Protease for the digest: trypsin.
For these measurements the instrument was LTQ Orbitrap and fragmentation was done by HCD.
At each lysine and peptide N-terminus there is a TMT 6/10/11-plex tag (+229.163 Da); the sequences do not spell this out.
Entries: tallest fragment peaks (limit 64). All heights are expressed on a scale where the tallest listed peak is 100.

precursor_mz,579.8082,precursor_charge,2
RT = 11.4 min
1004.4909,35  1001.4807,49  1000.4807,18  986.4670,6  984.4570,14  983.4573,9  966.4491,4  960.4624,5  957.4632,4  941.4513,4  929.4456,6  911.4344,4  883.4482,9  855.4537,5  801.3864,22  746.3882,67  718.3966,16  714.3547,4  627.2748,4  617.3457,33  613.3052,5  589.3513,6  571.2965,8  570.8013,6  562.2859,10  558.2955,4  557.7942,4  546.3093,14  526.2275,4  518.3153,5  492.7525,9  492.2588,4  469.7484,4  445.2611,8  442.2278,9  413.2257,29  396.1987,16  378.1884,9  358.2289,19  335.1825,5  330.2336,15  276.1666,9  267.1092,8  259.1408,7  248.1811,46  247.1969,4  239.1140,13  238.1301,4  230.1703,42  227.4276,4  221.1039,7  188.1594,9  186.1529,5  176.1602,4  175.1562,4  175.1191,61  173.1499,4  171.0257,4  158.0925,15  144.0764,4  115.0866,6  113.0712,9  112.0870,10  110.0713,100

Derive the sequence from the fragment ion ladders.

A precursor at m/z 579.8082 with charge 2+ means a neutral mass of 1157.602 Da.

y ladder, read from the C-terminal end, beginning with water plus a proton (19.018):
y1 175.1191: +156.1013 = R
y2 276.1666: +101.0475 = T
y3 413.2257: +137.0591 = H
y5 613.3052: +200.0795 = tentatively A + E, or C + P, order unknown
y6 714.3547: +101.0495 = T
y7 801.3864: +87.0317 = S
From: last y ion; to: whole peptide (MH+); difference: 357.22 = Q with the terminal +229.16

Start at 1.007 (a proton) and follow the b series from the N-terminus:
b1 358.2289: +357.2216 = Q with the terminal +229.16
b2 445.2611: +87.0322 = S
b3 546.3093: +101.0482 = T
b4 617.3457: +71.0364 = A
b5 746.3882: +129.0425 = E
b6 883.4482: +137.0600 = H
Beyond the last b ion, up to the whole peptide (MH+, less water): 257.15 = tentatively R + T, order unknown

matched_peptide = QSTAEHTR; calculated_mass = 1157.599 Da.

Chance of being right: 99%
Fragment assignments: {"175.1191": "y1", "276.1666": "y2", "413.2257": "y3", "613.3052": "y5", "714.3547": "y6", "801.3864": "y7", "358.2289": "b1", "445.2611": "b2", "546.3093": "b3", "617.3457": "b4", "746.3882": "b5", "883.4482": "b6", "442.2278": "b6++", "492.7525": "b7++", "158.0925": "y1-NH3", "259.1408": "y2-NH3", "396.1987": "y3-NH3", "330.2336": "a1", "518.3153": "a3", "589.3513": "a4", "718.3966": "a5", "855.4537": "a6", "570.8013": "precursor-H2O++", "571.2965": "precursor-NH3++", "221.1039": "HT-H2O internal", "239.1140": "HT internal", "267.1092": "EH internal", "110.0713": "imm H", "112.0870": "imm R-NH3", "230.1703": "intact tag"}